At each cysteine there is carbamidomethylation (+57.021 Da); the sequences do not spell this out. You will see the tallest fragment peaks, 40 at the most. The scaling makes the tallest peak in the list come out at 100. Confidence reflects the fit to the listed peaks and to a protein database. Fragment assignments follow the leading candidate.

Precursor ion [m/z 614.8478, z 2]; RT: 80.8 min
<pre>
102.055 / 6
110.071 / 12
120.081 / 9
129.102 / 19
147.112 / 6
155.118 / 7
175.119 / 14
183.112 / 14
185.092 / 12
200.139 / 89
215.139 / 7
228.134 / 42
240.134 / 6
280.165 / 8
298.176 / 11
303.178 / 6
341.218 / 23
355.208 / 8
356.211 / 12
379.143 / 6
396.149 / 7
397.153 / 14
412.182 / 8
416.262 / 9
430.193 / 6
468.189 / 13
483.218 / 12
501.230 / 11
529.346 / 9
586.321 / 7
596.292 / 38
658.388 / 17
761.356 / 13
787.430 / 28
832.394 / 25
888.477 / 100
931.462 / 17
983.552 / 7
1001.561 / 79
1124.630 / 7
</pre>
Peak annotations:
- 175.119: y1
- 303.178: y2
- 416.262: y3
- 529.346: y4
- 658.388: y5
- 787.430: y6
- 888.477: y7
- 1001.561: y8
- 228.134: b2
- 341.218: b3
- 983.552: y8-H2O
- 200.139: a2
- 215.139: internal LT
- 102.055: E immonium
Matches:
  NLLTEEILQR [firm]
Modifications: none | Theoretical neutral mass: 1227.6823 Da | Mass error: -1.0 ppm | Share of listed intensity explained: 58% | Source protein: Tyrosine--tRNA ligase (tyrS, A0A414KYQ1) | Position in protein: 85-94 | Organism: Bacteroides intestinalis

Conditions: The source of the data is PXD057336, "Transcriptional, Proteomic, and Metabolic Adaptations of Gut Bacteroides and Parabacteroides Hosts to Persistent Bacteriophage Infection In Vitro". Cleavage enzyme: trypsin. Setup: Orbitrap Exploris 480, HCD.